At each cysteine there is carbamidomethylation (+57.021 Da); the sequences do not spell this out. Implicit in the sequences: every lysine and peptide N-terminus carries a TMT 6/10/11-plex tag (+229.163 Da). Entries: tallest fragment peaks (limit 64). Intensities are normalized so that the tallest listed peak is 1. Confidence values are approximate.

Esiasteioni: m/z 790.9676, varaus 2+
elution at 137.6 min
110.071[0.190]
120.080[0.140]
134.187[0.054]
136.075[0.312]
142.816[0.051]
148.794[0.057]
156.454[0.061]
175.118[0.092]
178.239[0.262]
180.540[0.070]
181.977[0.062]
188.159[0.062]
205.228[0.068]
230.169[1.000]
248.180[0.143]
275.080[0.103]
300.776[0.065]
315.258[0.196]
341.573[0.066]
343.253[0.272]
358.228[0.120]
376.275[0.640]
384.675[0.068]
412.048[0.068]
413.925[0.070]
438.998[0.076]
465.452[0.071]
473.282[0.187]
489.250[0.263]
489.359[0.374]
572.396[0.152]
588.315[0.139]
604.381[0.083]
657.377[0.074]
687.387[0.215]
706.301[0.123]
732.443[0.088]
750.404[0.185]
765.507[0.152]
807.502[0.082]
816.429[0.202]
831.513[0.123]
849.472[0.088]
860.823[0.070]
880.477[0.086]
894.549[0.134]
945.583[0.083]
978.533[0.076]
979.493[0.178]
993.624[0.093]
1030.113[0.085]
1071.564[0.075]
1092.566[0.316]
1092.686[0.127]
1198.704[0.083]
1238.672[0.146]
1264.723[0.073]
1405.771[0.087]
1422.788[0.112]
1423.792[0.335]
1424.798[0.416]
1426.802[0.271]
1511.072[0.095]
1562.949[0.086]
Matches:
#1 SGDVVEYLLK: 99%
Modifications: only the fixed ones
Molecular formula: C67[13C]8H123N13[15N]2O21
Monoisotopic mass: 1579.9227 Da
Matched intensity: 39%
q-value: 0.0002
Protein: Valine--tRNA ligase, mitochondrial (VARS2, A0ABI7YC56)
Organism: Felis catus
Order not shown by the fragments: G2-D3
Labelled peaks: 136.075 [Imm-Y] | 230.169 [whole tag] | 376.275 [y1] | 489.250 [b3] | 489.359 [y2] | 588.315 [b4] | 687.387 [b5] | 765.507 [y4] | 816.429 [b6] | 894.549 [y5] | 979.493 [b7] | 993.624 [y6] | 1092.686 [y7] | 1264.723 [y9]

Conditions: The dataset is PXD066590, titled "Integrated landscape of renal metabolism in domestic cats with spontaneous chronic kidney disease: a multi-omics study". Sample organism: Felis catus. The enzyme used for digestion was trypsin. Acquisition instrument: Orbitrap Fusion Lumos.